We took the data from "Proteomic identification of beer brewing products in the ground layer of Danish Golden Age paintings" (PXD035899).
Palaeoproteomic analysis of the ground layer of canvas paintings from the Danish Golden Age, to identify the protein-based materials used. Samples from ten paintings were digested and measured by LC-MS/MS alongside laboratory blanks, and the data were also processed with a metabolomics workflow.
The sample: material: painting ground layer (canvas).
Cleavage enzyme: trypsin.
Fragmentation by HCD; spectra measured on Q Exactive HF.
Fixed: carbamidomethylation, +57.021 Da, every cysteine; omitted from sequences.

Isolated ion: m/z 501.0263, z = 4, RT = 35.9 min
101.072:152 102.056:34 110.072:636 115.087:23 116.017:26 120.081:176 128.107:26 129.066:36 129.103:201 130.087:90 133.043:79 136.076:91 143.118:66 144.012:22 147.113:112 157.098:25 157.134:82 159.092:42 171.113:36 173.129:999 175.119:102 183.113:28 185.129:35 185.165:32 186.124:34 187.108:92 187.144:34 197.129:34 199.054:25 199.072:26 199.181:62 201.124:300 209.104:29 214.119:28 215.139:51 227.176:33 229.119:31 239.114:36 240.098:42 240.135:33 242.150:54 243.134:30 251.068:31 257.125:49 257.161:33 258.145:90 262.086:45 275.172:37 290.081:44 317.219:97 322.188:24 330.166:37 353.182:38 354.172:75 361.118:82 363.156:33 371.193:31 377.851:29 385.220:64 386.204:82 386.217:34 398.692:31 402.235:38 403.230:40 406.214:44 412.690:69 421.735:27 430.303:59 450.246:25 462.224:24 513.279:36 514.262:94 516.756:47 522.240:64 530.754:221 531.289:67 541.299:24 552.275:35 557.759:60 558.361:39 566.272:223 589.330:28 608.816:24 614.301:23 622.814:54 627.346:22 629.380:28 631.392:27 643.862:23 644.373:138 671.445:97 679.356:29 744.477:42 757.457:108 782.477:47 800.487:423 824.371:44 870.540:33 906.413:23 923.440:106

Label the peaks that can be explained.
110.07	H immonium
566.27	b10++
530.75	b9++
129.10	y1-H2O
101.07	Q immonium
644.37	y5
147.11	y1
757.46	y6
923.44	b8
514.26	y4-NH3
258.15	y2-NH3
130.09	y1-NH3
361.12	b3
386.20	y3-NH3
133.04	a1
354.17	b9+++
412.69	b7++
531.29	y4
385.22	y3-H2O
522.24	b9-NH3++
557.76	b10-NH3++
622.81	b11++
262.09	a2
824.37	b7
290.08	b2
403.23	y3
275.17	y2
513.28	y4-H2O
102.06	E immonium
257.16	y2-H2O
363.16	b6++
870.54	y7
377.85	b10+++
679.36	b12++
450.25	int. HNVV
462.22	b8++
322.19	int. AIH
906.41	b8-NH3
614.30	b11-NH3++
627.35	y5-NH3

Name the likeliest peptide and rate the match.
1. CEAIHNVVHAIILQQQK (0.99)

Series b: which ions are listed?
b2, b3, b6, b7, b8, b9, b10, b11 and b12.

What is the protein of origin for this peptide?
Prolamin (CFC21_004713, A0A9R1D854, Triticum aestivum), residues 105 to 121.